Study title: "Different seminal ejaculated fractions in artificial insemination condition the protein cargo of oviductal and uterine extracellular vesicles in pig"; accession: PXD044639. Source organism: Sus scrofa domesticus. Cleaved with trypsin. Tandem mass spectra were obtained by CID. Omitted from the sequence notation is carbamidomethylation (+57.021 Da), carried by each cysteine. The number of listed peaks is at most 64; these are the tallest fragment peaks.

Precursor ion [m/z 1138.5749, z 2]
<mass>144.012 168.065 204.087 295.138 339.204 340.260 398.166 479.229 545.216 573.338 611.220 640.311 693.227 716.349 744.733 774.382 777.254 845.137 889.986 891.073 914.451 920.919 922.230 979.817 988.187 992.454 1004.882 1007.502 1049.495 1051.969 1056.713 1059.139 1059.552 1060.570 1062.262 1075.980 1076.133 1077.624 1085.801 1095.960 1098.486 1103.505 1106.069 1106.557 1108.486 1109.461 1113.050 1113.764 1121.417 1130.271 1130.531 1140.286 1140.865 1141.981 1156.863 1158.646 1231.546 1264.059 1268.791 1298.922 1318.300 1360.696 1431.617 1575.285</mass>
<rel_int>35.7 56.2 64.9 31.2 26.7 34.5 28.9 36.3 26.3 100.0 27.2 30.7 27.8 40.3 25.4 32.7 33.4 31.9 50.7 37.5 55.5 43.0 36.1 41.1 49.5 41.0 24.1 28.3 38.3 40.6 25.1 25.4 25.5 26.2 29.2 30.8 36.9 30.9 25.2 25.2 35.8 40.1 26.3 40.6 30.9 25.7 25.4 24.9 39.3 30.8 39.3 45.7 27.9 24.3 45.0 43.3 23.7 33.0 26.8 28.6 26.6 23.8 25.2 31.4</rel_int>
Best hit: LSLQNCSLTEAGCGVLPSTLR
Probability: 60%
Alternative assignments: nothing close
Observed mass: 2275.135 Da
Peaks accounted for:
m/z 573.338: y_5
m/z 716.349: b_6
m/z 1059.552: y_10
m/z 1360.696: y_13